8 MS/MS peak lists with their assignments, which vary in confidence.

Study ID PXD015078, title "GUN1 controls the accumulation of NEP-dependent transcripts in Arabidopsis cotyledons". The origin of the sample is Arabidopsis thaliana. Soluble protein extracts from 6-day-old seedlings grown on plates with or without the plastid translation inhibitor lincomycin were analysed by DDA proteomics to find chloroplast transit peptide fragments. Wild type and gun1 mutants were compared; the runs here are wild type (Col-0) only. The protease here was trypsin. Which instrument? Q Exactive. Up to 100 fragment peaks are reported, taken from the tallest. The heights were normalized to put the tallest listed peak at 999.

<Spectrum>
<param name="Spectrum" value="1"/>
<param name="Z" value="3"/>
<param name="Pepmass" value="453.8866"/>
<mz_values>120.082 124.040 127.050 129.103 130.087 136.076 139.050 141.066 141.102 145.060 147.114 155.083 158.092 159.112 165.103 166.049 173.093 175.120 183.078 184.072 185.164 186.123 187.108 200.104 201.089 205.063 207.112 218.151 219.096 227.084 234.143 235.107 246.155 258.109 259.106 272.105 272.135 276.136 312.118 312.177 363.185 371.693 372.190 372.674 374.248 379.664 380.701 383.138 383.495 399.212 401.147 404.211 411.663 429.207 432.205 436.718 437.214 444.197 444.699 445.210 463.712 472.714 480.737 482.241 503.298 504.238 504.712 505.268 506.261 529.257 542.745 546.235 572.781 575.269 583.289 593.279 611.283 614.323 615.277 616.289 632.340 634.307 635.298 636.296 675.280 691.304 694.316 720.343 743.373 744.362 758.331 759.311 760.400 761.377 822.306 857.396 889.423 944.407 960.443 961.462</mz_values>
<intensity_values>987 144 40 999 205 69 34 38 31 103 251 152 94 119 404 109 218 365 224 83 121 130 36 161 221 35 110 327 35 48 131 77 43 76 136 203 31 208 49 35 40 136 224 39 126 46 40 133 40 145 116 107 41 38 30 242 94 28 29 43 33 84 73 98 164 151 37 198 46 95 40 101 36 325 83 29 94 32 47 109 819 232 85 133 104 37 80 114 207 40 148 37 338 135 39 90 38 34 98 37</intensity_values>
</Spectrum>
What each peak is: 147.114 y(1); 234.143 y(2); 363.185 y(3); 575.269 y(5); 380.701 y(7)++; 889.423 y(8); 445.210 y(8)++; 480.737 y(9)++; 200.104 b(2); 129.103 y(1)-H2O; 130.087 y(1)-NH3; 173.093 y(3)-H2O++; 371.693 y(7)-H2O++; 636.296 y(12)-NH3++; 183.078 b(2)-NH3
Best candidate: AQAEAEGKPS(+27.99)ESK
Assignment confidence: 85%
Precursor error: +4.8 ppm | Order not shown by the fragments: A1-Q2, A3-E4, G7-K8, P9-S10

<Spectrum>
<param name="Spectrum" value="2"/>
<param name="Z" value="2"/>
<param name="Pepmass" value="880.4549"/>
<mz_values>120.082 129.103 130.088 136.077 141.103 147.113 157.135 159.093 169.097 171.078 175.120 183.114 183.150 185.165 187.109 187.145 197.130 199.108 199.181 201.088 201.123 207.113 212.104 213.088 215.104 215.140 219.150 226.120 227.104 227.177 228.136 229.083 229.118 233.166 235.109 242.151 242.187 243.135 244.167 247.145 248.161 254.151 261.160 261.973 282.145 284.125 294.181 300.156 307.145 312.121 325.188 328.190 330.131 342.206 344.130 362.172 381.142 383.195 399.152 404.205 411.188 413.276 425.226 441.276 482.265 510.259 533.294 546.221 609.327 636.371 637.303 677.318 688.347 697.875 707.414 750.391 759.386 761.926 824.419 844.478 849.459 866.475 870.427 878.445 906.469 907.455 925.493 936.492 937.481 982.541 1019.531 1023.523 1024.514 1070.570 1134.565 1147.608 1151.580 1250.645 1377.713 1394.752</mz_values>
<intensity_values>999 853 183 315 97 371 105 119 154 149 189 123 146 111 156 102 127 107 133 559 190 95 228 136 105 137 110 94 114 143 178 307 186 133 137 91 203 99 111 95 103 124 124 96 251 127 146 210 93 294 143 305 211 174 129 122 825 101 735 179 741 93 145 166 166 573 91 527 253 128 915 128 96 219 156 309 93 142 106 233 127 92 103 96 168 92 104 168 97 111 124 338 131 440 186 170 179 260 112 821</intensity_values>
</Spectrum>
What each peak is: 147.113 y(1); 294.181 y(2); 425.226 y(3); 637.303 y(5); 750.391 y(6); 849.459 y(7); 936.492 y(8); 1023.523 y(9); 1151.580 y(10); 1250.645 y(11); 229.118 b(2); 300.156 b(3); 411.188 b(4); 510.259 b(5); 609.327 b(6); 824.419 b(8); 129.103 y(1)-H2O; 130.088 y(1)-NH3; 1134.565 y(10)-NH3; 282.145 b(3)-H2O; 201.123 a(2); 383.195 a(4); 482.265 a(5); 344.130 int(PDM); 120.082 immonium F
Best candidate: EVAE(-18.01)VVQSSVLPDMFK
Assignment confidence: 85%
Precursor error: +5.1 ppm | Order not shown by the fragments: E1-V2, P12-D13

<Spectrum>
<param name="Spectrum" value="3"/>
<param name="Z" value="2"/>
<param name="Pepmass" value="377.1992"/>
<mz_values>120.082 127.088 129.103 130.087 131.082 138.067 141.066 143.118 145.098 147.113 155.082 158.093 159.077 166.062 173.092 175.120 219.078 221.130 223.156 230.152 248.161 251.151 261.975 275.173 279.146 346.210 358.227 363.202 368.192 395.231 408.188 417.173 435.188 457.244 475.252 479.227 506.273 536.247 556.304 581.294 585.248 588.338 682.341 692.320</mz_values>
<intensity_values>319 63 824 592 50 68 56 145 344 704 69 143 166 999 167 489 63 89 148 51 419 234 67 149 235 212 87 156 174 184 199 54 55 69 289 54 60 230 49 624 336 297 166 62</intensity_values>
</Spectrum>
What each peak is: 147.113 y(1); 275.173 y(3); 346.210 y(4); 475.252 y(5); 588.338 y(6); 166.062 b(1); 279.146 b(2); 408.188 b(3); 479.227 b(4); 536.247 b(5); 129.103 y(1)-H2O; 130.087 y(1)-NH3; 457.244 y(5)-H2O; 138.067 a(1); 251.151 a(2); 368.192 prec-H2O++
Best candidate: (+27.99)-HIEAGAK
Assignment confidence: 90%
Precursor error: +2.8 ppm | Order not shown by the fragments: none

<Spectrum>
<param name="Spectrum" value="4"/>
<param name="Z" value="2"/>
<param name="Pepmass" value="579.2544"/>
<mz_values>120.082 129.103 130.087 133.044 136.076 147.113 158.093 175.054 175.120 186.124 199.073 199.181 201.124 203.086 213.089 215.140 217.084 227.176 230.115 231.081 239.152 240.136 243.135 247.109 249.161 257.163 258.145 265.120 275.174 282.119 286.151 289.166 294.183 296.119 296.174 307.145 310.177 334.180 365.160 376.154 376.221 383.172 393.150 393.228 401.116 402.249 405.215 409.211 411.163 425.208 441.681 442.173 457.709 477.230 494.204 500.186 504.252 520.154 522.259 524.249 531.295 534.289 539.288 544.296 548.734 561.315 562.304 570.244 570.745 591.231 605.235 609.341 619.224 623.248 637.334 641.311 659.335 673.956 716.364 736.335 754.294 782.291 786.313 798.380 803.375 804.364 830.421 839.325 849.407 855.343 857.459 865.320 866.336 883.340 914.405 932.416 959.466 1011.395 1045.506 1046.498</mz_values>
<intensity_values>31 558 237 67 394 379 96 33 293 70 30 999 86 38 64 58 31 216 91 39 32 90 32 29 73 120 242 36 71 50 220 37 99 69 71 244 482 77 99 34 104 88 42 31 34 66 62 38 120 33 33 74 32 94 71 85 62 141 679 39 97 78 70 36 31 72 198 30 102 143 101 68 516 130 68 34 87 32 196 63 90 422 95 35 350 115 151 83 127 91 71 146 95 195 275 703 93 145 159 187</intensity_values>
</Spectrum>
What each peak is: 147.113 y(1); 275.174 y(2); 376.221 y(3); 539.288 y(4); 798.380 y(6); 520.154 b(4); 619.224 b(5); 782.291 b(6); 883.340 b(7); 1011.395 b(8); 129.103 y(1)-H2O; 130.087 y(1)-NH3; 257.163 y(2)-H2O; 258.145 y(2)-NH3; 522.259 y(4)-NH3; 231.081 b(2)-H2O; 865.320 b(7)-H2O; 591.231 a(5); 754.294 a(6); 855.343 a(7); 570.244 prec-H2O++; 570.745 prec-NH3++; 133.044 immonium C(cam); 136.076 immonium Y
Best candidate: M(+15.99)TE(-18.01)C(+57.02)VYTQK
Assignment confidence: 55%
Competing matches: M(+15.99)T(-18.01)EC(+57.02)VYTQK (prob. 35%)
The doubt is over which residue is modified.

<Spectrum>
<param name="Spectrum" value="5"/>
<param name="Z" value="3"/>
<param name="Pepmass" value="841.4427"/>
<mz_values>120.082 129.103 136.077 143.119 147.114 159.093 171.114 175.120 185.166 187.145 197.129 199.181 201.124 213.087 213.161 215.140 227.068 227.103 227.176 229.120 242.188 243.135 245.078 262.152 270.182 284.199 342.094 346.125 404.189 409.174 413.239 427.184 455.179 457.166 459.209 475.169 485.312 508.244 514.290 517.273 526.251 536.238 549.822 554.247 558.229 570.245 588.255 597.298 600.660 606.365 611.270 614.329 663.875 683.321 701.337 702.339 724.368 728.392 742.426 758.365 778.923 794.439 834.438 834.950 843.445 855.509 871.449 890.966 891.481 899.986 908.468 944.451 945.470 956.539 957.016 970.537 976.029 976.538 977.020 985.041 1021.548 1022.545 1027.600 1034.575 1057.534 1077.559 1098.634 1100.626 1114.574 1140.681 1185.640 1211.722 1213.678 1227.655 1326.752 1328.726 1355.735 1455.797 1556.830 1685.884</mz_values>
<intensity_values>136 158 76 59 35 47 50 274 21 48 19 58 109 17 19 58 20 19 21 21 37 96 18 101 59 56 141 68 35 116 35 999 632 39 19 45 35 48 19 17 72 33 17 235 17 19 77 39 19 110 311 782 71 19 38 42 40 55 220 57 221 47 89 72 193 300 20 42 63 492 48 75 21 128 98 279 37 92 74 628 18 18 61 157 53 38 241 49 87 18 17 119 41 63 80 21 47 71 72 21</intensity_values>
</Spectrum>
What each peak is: 175.120 y(1); 404.189 y(3); 517.273 y(4); 614.329 y(5); 742.426 y(6); 855.509 y(7); 970.537 y(8); 1098.634 y(9); 549.822 y(9)++; 1211.722 y(10); 606.365 y(10)++; 1326.752 y(11); 663.875 y(11)++; 1455.797 y(12); 728.392 y(12)++; 1556.830 y(13); 778.923 y(13)++; 1685.884 y(14); 843.445 y(14)++; 899.986 y(15)++; 956.539 y(16)++; 985.041 y(17)++; 1034.575 y(18)++; 227.068 b(2); 342.094 b(3); 455.179 b(4); 554.247 b(5); 611.270 b(6); 597.298 y(5)-NH3; 834.438 y(14)-H2O++; 891.481 y(15)-NH3++; 976.029 y(17)-H2O++; 976.538 y(17)-NH3++; 536.238 b(5)-H2O; 427.184 a(4); 526.251 a(5); 143.119 int(GI-CO); 171.114 int(GI); 185.166 int(IV-CO); 199.181 int(IL-CO); 201.124 int(DI-CO); 213.161 int(IV); 215.140 int(LE-CO); 227.176 int(IL); 229.120 int(DI); 242.188 int(IK); 243.135 int(LE); 245.078 int(ED); 270.182 int(IVG); 284.199 int(GIL); 346.125 int(TED); 413.239 int(GILE); 459.209 int(TEDI); 475.169 int(ETED); 485.312 int(KDLK)
Best candidate: (-18.01)-EDDIVGILETEDIKDLKPLNDR
Assignment confidence: 75%

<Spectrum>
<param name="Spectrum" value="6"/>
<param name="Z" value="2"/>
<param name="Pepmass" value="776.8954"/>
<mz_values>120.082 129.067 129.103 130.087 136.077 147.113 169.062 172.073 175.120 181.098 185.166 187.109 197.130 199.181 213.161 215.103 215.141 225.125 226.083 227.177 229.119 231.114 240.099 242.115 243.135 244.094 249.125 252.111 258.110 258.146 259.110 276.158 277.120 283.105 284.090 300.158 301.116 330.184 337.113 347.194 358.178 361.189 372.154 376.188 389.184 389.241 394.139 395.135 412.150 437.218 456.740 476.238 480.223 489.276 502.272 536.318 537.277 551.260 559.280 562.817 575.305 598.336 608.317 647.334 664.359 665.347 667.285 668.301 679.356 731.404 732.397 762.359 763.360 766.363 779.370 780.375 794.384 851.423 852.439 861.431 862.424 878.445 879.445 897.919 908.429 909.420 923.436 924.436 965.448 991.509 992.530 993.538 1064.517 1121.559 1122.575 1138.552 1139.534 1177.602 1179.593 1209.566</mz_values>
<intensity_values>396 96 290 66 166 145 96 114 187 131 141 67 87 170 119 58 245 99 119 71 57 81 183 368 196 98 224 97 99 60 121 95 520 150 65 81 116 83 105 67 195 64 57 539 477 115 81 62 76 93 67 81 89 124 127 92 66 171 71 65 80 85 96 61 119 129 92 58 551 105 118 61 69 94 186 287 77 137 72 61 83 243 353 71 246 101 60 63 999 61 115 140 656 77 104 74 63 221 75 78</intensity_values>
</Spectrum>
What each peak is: 175.120 y(1); 537.277 y(5); 608.317 y(6); 679.356 y(7); 794.384 y(8); 908.429 y(10); 965.448 y(11); 1064.517 y(12); 1177.602 y(13); 277.120 b(2); 376.188 b(3); 489.276 b(4); 389.184 y(8)-NH3++; 259.110 b(2)-H2O; 358.178 b(3)-H2O; 249.125 a(2); 172.073 int(GGG); 244.094 int(GN(+0.98)A); 258.110 int(N(+0.98)AA); 301.116 int(GGN(+0.98)A); 120.082 immonium F; 136.077 immonium Y
Best candidate: EFVIVGGGN(+0.98)AAGYAAR
Assignment confidence: 99%
Precursor error: +5.2 ppm | Order not shown by the fragments: E1-F2, G12-A15

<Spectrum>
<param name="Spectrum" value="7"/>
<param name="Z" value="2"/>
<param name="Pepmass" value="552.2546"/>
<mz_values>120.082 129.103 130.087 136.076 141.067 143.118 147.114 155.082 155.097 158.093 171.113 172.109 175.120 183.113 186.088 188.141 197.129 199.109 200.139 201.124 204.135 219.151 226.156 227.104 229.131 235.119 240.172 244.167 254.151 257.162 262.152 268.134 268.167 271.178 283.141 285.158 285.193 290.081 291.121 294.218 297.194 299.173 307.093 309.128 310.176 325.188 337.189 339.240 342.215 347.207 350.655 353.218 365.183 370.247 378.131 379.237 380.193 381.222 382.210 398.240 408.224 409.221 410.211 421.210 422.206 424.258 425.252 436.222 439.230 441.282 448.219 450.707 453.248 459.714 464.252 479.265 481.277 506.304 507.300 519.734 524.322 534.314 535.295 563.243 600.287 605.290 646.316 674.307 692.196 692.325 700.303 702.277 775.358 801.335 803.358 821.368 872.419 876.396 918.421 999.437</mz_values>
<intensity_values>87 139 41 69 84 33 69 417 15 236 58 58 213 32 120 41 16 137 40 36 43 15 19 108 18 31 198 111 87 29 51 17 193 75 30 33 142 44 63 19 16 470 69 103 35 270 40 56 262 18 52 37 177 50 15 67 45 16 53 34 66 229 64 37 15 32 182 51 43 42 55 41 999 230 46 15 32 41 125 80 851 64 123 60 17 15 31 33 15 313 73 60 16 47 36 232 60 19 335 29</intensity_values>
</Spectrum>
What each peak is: 175.120 y(1); 347.207 y(3); 605.290 y(5); 692.325 y(6); 821.368 y(7); 918.421 y(8); 459.714 y(8)++; 186.088 b(2); 283.141 b(3); 674.307 y(6)-H2O; 803.358 y(7)-H2O; 450.707 y(8)-H2O++; 158.093 a(2)
Best candidate: NAPEST(+27.99)EATR
Assignment confidence: 65%
Competing matches: NAPES(+27.99)TEATR (prob. 15%); NAPESTEAT(+27.99)R (prob. 5%)
The doubt is over which residue is modified.

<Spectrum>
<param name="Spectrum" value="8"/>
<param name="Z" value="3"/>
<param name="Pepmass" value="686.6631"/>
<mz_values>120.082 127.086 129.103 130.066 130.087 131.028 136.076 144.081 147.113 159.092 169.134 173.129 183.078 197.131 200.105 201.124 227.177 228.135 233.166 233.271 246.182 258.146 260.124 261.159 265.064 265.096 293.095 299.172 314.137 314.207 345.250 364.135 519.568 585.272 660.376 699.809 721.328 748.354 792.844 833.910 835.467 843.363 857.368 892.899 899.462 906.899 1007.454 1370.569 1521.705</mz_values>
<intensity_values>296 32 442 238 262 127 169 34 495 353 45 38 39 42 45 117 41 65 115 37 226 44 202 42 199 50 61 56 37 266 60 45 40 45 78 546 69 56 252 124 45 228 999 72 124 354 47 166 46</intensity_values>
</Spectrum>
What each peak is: none
Best candidate: none found